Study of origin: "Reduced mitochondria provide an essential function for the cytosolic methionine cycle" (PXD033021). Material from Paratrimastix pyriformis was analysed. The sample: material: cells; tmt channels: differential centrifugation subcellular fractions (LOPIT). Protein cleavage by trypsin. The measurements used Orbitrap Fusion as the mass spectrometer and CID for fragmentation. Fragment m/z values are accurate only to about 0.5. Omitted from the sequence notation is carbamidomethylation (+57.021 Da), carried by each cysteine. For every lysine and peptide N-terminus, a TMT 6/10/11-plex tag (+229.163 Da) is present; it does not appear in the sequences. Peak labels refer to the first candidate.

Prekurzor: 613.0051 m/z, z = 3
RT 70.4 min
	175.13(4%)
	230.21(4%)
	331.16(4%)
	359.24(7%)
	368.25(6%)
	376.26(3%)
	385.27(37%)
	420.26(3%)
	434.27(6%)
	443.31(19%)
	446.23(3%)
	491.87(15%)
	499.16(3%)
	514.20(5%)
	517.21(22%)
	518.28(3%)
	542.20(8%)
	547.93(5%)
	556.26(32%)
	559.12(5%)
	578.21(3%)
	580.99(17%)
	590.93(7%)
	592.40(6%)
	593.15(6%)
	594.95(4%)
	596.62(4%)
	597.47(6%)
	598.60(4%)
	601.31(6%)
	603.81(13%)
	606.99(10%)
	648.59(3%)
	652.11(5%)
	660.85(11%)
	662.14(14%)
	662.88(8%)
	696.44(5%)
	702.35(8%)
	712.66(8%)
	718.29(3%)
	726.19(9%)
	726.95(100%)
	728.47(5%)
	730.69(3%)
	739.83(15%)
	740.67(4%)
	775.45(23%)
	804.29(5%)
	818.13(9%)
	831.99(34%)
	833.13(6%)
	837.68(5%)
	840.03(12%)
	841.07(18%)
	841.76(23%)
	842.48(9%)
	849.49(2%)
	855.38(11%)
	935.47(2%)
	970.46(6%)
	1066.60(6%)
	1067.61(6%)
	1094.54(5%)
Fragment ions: 726.95 = b11 2+; 385.27 = y3; 831.99 = b13 2+; 556.26 = b8 2+; 775.45 = b12 2+; 517.21 = b3; 739.83 = y13 2+; 491.87 = b7 2+; 662.14 = b10 2+; 660.85 = y11 2+; 855.38 = y7; 606.99 = p-H2O 3+; 726.19 = y6; 359.24 = b1; 970.46 = y8; 514.20 = y4; 696.44 = y12 2+; 175.13 = y1; 331.16 = a1; 446.23 = b2; 518.28 = b3 iso1; 499.16 = b3-H2O; 849.49 = b6-H2O
Rank 1: ESAPPRDELVEPIR [confident, 99%]
Mods: only the fixed ones; Elemental formula: C77[13C]4H134N21[15N]O26; Theoretical neutral mass: 1835.9944 Da; Mass error: -0.5 ppm; Cleavages seen: 10 of 13; Source protein: ATP-dependent RNA helicase DOB1 (PAPYR_3085, A0ABQ8UNS2); Taxon: Paratrimastix pyriformis; Order not fixed by the main ion series: P4-R6, L9-V10